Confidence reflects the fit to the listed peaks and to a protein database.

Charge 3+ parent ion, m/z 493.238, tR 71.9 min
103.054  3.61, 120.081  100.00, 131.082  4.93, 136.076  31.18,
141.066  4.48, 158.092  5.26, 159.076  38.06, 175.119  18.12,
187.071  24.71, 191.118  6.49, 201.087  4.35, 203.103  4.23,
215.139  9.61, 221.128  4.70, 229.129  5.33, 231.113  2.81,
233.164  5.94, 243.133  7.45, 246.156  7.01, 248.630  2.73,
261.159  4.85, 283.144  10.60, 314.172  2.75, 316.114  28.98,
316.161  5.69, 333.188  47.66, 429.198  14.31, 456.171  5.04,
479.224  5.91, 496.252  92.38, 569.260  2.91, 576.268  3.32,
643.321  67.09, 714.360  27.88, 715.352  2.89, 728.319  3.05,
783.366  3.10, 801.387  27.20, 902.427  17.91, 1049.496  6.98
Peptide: DAELFTSAFYSAR
ID confidence: 99%
Competing matches: none in contention
Modified residues: none; Molecular formula: C67H96N16O22; Theoretical neutral mass: 1476.6885 Da; Matched intensity: 89%; Cleavages seen: 11 of 12; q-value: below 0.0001; Protein's organism: Sordaria macrospora; Neutral mass: 1476.692 Da
Annotated peaks: [(120.081, "imm(F)"), (496.252, "y(4)"), (643.321, "y(5)"), (333.188, "y(3)"), (159.076, "a(2)"), (136.076, "imm(Y)"), (316.114, "b(3)"), (714.360, "y(6)"), (801.387, "y(7)"), (187.071, "b(2)"), (175.119, "y(1)"), (429.198, "b(4)"), (215.139, "int. EL-28"), (243.133, "int. EL"), (246.156, "y(2)"), (1049.496, "y(9)"), (233.164, "int. LF-28"), (479.224, "y(4)-17"), (316.161, "y(3)-17"), (229.129, "y(2)-17"), (158.092, "y(1)-17"), (261.159, "int. LF"), (201.087, "int. AE"), (576.268, "b(5)"), (314.172, "int. AEL"), (248.630, "y(4)^2")]

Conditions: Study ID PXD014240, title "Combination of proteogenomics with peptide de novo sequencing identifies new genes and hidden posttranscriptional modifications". The sample material stems from Sordaria macrospora. Sample conditions: strain: R19027 (wild type); genotype: wild type; genome: PRJNA391581; material: mycelium; time: 7 days; medium: BMM liquid medium; method: trypsin digestion, pH 8. Protein digestion was performed with trypsin.